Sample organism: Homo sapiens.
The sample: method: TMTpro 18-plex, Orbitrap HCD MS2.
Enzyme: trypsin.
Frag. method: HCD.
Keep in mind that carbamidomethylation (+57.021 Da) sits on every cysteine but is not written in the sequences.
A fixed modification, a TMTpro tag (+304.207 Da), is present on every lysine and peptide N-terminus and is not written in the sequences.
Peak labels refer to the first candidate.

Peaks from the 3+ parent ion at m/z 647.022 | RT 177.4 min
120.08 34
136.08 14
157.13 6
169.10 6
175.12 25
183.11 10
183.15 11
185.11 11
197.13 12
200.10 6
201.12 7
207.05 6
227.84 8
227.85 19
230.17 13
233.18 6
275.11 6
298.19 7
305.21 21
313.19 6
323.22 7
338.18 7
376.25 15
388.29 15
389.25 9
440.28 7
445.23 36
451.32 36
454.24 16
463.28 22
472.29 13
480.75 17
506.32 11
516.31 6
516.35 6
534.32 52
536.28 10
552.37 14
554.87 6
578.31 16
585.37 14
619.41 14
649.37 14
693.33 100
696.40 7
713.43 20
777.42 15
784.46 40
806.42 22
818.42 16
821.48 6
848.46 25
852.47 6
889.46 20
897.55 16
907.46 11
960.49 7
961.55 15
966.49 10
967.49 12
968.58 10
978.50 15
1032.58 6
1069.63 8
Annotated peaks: 175.12 y1 +R, 389.25 y3 +TI, 536.28 y4 +M[Oxidation], 649.37 y5 +I, 777.42 y6 +Q, 848.46 y7 +A, 961.55 y8 +L, 1032.58 y9 +A, 376.25 b1 +A, 463.28 b2 +S, 578.31 b3 +D, 693.33 b4 +D, 806.42 b5 +L, 907.46 b6 +T, 978.50 b7 +A, 472.29 y4-CH4SO, 585.37 y5-CH4SO, 713.43 y6-CH4SO, 784.46 y7-CH4SO, 897.55 y8-CH4SO, 968.58 y9-CH4SO, 1069.63 y10-CH4SO, 889.46 b6-H2O, 960.49 b7-H2O, 313.19 LAQ internal, 305.21 intact tag
Leading candidate: ASDDLTALAQIM[Oxidation]TIR (very high)
PTMs: oxidation on M12 | Elemental formula: C76[13C]7H144N20[15N]2O28S | Intensity explained: 50% | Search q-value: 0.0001 | Protein: Cell division cycle 7-related protein kinase (CDC7, O00311) | Residues: 417-431 | Organism: Homo sapiens | Precursor neutral mass: 1938.044 Da | Stretches of unproven order: T13-I14